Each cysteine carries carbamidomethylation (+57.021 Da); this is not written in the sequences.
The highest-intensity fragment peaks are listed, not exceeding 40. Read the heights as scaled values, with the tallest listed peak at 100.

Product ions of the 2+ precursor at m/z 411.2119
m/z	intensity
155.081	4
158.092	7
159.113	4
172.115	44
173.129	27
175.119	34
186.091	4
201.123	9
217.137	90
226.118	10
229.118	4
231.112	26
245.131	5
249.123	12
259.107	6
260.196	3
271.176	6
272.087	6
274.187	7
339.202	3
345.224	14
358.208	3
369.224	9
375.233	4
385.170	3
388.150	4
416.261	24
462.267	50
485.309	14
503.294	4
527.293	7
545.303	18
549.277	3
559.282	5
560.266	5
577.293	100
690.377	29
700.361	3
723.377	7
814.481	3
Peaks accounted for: 175.12 (y1 +R); 375.23 (y3 +SI); 462.27 (y4 +S); 577.29 (y5 +D); 690.38 (y6 +I); 245.13 (b2 +MI); 158.09 (y1-17); 271.18 (y2-17); 358.21 (y3-17); 559.28 (y5-18); 560.27 (y5-17); 217.14 (a2); 173.13 (int SI-28); 201.12 (int SI); 229.12 (int ID)
Candidate peptides: {"MIDSSIR": "99%"}
Formula: C33H60N10O12S | Share of listed intensity explained: 61% | Backbone bonds with an ion: 5 of 6 | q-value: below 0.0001 | Precursor neutral mass: 820.409 Da | Residues whose order the peaks leave open: S5-I6

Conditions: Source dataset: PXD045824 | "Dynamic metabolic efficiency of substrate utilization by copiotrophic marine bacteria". Organisms in this study: Alteromonas macleodii and Ruegeria pomeroyi DSS-3. Sample conditions: strain: DSS-3; material: cells; medium: acetate. The protein sample was treated with trypsin for digestion. Acquisition was done on Orbitrap Fusion.